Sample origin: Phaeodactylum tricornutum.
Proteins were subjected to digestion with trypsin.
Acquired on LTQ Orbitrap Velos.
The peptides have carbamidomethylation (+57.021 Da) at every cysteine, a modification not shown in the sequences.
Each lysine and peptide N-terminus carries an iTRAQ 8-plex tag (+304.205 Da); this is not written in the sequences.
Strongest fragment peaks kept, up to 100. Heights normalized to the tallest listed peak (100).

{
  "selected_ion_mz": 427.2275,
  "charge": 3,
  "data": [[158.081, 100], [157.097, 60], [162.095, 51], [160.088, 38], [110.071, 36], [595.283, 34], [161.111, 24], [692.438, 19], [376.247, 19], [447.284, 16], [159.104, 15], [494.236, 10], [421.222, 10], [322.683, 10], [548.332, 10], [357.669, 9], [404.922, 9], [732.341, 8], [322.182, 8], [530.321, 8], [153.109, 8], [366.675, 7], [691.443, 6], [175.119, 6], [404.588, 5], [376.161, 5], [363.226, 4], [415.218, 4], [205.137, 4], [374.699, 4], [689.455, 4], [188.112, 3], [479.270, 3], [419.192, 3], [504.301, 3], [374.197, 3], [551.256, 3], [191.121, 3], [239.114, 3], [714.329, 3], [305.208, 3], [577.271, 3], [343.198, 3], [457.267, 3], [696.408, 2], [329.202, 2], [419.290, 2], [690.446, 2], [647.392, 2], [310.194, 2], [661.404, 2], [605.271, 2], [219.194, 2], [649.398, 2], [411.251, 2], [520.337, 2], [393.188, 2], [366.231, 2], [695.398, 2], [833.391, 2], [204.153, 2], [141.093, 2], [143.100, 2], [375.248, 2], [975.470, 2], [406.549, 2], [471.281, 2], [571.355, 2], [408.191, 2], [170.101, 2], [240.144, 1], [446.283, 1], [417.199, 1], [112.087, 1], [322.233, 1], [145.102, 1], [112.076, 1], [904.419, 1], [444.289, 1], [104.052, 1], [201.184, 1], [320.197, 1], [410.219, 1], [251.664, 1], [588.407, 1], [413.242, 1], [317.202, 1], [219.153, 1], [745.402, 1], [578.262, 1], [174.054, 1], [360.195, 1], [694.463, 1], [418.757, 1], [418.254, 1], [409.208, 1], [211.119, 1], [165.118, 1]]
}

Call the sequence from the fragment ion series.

A precursor at m/z 427.2275 with charge 3+ means a neutral mass of 1278.661 Da.

y series from the C-terminal end, starting value H2O + H+ (19.018):
y1 175.119: +156.101 = R
y? 393.188: +218.069 = a gap consistent with A + M(+15.99), or M + S
y? 494.236: +101.048 = T
y? 595.283: +101.047 = T
y? 732.341: +137.058 = H
y? 833.391: +101.050 = T
y? 904.419: +71.028 = A
Subtract the last y ion from the whole peptide (MH+): 375.25 = A with the terminal +304.21

Take a proton (1.007) as the start and read the b series from the N-terminus:
b1 376.247: +375.240 = A with the terminal +304.21
b2 447.284: +71.037 = A
b3 548.332: +101.048 = T

Putting the steps together: AATHTT(218.069 Da)R. This is not a full sequence.

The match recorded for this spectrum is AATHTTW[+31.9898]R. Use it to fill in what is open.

218.069 = W[+31.9898] (calculated 218.069)
Total: 1278.662 Da calculated, 1278.661 Da from the precursor.

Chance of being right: 90%
Fragment annotation: {"immonium H": 110.071, "immonium R-NH3": 112.087, "y1+": 175.119, "b4++": 343.198, "y5-H2O++": 357.669, "y5++": 366.675, "y2-NH3+": 376.161, "b1+": 376.247, "y2+": 393.188, "y6-H2O++": 408.191, "y6++": 417.199, "a2+": 419.290, "precursor-H2O+++": 421.222, "b2+": 447.284, "y3+": 494.236, "a3+": 520.337, "b3-H2O+": 530.321, "b3+": 548.332, "y4-H2O+": 577.271, "y4-NH3+": 578.262, "y4+": 595.283, "y5-H2O+": 714.329, "y5+": 732.341, "y6+": 833.391, "y7+": 904.419}